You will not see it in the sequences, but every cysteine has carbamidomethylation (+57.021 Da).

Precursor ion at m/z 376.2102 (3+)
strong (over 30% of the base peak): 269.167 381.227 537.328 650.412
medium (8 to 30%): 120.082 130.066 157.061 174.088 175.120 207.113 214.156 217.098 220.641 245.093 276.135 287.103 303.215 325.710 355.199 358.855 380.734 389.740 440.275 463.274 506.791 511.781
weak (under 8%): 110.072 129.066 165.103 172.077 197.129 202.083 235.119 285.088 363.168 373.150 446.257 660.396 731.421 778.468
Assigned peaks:
| m/z | ion |
|---|---|
| 175.120 | y1+ |
| 303.215 | y2+ |
| 440.275 | y3+ |
| 220.641 | y3++ |
| 537.328 | y4+ |
| 269.167 | y4++ |
| 650.412 | y5+ |
| 325.710 | y5++ |
| 778.468 | y6+ |
| 389.740 | y6++ |
| 463.274 | y7++ |
| 506.791 | y8++ |
| 202.083 | b2+ |
| 381.227 | y6-NH3++ |
| 174.088 | a2+ |
| 235.119 | int. PH |
| 276.135 | int. FQ |
| 363.168 | int. SFQ |
| 110.072 | immonium H |
| 120.082 | immonium F |
Candidate sequences:
* NSFQLPHKR | confident
Theoretical neutral mass: 1125.6043 Da | Error: +3.9 ppm | Species: Homo sapiens | Observed mass: 1125.609 Da | Order taken from the database: none

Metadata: The origin of the sample is Homo sapiens. Precursor fragmentation: HCD.